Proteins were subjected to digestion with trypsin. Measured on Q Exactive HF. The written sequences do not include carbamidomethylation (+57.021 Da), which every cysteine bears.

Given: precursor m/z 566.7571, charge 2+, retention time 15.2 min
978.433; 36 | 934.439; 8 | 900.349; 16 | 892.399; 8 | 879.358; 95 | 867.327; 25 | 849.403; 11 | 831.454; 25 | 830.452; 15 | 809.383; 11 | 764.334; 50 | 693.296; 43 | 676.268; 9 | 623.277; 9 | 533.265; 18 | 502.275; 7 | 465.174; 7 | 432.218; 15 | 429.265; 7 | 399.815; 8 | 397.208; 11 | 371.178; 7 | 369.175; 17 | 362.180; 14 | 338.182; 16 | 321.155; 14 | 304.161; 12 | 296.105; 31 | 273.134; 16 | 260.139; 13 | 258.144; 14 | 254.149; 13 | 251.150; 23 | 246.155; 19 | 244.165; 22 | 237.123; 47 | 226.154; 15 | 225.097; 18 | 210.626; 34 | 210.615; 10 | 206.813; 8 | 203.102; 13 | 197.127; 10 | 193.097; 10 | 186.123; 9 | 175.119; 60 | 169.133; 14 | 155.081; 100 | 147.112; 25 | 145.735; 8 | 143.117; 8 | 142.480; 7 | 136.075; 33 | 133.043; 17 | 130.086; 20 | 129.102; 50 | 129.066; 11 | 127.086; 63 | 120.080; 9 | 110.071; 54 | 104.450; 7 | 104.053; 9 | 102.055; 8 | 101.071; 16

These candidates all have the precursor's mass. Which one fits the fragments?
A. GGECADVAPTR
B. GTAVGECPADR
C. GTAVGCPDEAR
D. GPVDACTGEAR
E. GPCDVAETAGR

D, GPVDACTGEAR. Matching b and y ions: 1 for A, 1 for B, 2 for C, 11 for D and 4 for E.

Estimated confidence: 99%
Peak annotations:
* 155.08 = b2
* 879.36 = y8
* 127.09 = a2
* 175.12 = y1
* 764.33 = y7
* 693.30 = y6
* 978.43 = y9
* 246.16 = y2
* 533.27 = y5
* 369.18 = b4
* 133.04 = imm C(cam)
* 226.15 = a3
* 432.22 = y4
* 169.13 = int PV-CO
* 254.15 = b3
* 197.13 = int PV
* 676.27 = y6-NH3
* 102.06 = imm E